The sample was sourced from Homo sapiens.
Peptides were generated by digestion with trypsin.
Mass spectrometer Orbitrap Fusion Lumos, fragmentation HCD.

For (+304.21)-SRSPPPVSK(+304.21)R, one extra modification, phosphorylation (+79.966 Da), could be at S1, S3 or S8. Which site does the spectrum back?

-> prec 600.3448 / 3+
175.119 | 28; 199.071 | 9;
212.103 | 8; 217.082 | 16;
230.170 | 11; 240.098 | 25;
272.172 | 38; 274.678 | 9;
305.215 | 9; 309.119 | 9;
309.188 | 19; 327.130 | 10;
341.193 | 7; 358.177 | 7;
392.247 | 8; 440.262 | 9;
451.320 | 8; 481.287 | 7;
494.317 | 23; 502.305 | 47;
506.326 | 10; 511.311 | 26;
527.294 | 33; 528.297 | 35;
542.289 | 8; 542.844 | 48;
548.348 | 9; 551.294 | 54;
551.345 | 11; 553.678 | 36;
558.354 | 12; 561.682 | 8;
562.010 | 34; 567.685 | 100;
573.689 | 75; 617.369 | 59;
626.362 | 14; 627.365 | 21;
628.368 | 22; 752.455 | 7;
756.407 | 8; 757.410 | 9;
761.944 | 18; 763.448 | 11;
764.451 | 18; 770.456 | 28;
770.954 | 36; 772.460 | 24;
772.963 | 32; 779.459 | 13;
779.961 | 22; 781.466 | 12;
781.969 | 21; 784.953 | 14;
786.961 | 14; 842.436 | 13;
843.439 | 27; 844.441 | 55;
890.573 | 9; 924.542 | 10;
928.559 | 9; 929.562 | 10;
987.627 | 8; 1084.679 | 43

Supporting ion data: b2(2+) at 274.678, b1 at 392.247 and b2 at 548.348. Fit: S3, not S1. Fits S3, not S8: y6(2+) at 494.317, y7(2+) at 542.844 and y7 at 1084.679. The peptide is (+304.21)-SRS(+79.97)PPPVSK(+304.21)R; the site is S3.

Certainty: 99%
Annotated peaks: y1 (175.119) | y5 (890.573) | y6 (987.627) | y6(2+) (494.317) | y7 (1084.679) | y7(2+) (542.844) | b1 (392.247) | b2 (548.348) | b2(2+) (274.678) | b3(2+) (358.177) | b3-H3PO4 (617.369) | b3-H3PO4(2+) (309.188) | precursor-H3PO4(3+) (567.685) | intact tag (305.215)